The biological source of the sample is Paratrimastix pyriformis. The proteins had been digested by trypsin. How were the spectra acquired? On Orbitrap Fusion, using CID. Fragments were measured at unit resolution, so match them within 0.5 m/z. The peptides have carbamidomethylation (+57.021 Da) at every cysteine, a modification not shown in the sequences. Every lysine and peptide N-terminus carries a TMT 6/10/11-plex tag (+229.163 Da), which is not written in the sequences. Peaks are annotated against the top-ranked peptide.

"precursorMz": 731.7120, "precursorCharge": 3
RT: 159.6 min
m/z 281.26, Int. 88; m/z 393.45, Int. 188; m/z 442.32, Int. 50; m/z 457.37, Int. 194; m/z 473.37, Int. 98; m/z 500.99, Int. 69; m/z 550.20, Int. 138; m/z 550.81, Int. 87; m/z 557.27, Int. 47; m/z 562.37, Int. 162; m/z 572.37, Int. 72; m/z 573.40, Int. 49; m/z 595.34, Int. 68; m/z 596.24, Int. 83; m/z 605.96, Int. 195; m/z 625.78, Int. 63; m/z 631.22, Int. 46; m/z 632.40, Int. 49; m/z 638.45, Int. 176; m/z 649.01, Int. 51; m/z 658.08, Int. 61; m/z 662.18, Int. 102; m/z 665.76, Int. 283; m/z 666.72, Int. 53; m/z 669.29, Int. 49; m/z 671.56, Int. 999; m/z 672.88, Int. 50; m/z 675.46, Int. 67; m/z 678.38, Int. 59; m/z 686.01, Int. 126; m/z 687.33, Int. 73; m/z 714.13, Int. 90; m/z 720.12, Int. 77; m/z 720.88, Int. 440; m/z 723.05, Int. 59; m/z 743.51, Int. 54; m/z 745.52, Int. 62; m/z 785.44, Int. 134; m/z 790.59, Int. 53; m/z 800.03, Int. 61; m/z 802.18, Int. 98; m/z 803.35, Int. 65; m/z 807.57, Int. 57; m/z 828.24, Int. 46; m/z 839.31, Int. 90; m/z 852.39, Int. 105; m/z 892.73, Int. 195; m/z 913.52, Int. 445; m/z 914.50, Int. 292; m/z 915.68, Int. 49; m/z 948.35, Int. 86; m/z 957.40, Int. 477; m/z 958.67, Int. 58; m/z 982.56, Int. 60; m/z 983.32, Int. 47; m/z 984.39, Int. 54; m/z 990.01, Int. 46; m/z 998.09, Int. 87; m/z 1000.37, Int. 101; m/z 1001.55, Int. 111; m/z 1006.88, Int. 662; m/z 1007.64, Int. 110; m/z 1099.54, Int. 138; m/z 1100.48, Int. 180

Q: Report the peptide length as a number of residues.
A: The peptide is 18 residues long.

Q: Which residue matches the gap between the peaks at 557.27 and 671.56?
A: Gap: 114.29 | Match: asparagine (N) | Residue mass: 114.04

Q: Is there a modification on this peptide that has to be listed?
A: No modification to report.

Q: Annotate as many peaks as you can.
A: 281.26 = y2 | 393.45 = b5^2 | 457.37 = b6^2 | 473.37 = b2 | 557.27 = y4 | 572.37 = b3 | 605.96 = b9^2 | 671.56 = y5 | 785.44 = b5 | 839.31 = y7 | 892.73 = b15^2 | 913.52 = b6 | 914.50 = b6+i | 957.40 = b16^2 | 1006.88 = b17^2

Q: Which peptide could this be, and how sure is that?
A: WGVNVQPLSGSPANFEVY
Confidence: very high

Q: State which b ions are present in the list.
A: b2, b3, b5, b6, b9, b15, b16 and b17.

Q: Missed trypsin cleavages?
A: No missed sites.

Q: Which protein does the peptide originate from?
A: Serine hydroxymethyltransferase (PAPYR_1430, M4QUY1), residues 109 to 126.